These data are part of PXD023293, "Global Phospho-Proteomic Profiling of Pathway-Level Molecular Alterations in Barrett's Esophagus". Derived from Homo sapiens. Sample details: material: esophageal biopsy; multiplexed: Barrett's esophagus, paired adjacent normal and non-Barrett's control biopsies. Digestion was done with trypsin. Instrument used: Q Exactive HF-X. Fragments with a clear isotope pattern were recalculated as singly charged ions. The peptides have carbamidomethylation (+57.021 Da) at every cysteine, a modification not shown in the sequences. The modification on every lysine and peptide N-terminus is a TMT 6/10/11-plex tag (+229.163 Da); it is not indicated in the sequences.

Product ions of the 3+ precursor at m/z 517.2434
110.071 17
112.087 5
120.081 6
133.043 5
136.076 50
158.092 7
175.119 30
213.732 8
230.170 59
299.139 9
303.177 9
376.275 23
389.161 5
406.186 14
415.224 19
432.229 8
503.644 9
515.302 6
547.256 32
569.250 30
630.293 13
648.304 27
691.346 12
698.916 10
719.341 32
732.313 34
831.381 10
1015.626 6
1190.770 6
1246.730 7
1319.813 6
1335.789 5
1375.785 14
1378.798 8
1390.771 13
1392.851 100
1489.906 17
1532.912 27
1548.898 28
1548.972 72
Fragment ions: 175.12: y1, 406.19: y3, 569.25: y4, 732.31: y5, 831.38: y6, 432.23: b2, 547.26: b3, 648.30: b4, 719.34: b5, 158.09: y1-NH3, 389.16: y3-NH3, 630.29: b4-H2O, 691.35: a5, 112.09: imm(R-NH3), 133.04: imm(C(cam)), 136.08: imm(Y), 230.17: intact tag
First choice: SDDTAVYYCAR - 99%
Precursor error: +0.1 ppm; Cleavages seen: 8 of 10; Observed mass: 1548.708 Da; Order not fixed by the main ion series: S1-D2, C9-A10